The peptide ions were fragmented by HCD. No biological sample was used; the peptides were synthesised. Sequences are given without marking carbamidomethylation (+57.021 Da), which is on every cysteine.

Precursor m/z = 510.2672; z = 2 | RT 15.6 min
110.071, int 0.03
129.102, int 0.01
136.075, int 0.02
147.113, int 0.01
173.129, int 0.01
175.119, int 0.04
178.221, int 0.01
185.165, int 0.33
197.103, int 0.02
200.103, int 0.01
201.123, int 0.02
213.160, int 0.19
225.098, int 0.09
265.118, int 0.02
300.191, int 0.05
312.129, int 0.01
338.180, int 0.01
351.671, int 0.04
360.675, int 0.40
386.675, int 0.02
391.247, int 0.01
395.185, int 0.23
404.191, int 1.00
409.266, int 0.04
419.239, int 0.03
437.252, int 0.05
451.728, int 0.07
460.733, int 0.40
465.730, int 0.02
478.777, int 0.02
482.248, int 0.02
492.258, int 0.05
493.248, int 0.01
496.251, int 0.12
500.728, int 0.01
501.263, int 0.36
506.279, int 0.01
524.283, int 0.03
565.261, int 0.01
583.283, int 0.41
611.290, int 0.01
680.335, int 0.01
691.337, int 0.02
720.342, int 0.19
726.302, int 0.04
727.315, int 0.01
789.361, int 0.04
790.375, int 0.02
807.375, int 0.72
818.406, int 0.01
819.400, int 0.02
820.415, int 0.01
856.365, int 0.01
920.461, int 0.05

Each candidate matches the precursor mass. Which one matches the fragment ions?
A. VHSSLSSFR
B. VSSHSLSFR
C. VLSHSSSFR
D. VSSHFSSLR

C, which is VLSHSSSFR.

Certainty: confident
Explained peaks: y1 (175.119), y4 (496.251), y5 (583.283), y6 (720.342), y6++ (360.675), y7 (807.375), y7++ (404.191), y8 (920.461), y8++ (460.733), b2 (213.160), b3 (300.191), b4 (437.252), b5 (524.283), y6-H2O++ (351.671), y7-H2O (789.361), y7-H2O++ (395.185), y8-H2O++ (451.728), b4-H2O (419.239), b7-H2O (680.335), a2 (185.165), p-H2O++ (501.263), int(LS-CO) (173.129), int(SH-CO) (197.103), int(LS) (201.123), int(SH) (225.098), int(SHS) (312.129), int(LSH) (338.180), imm H (110.071)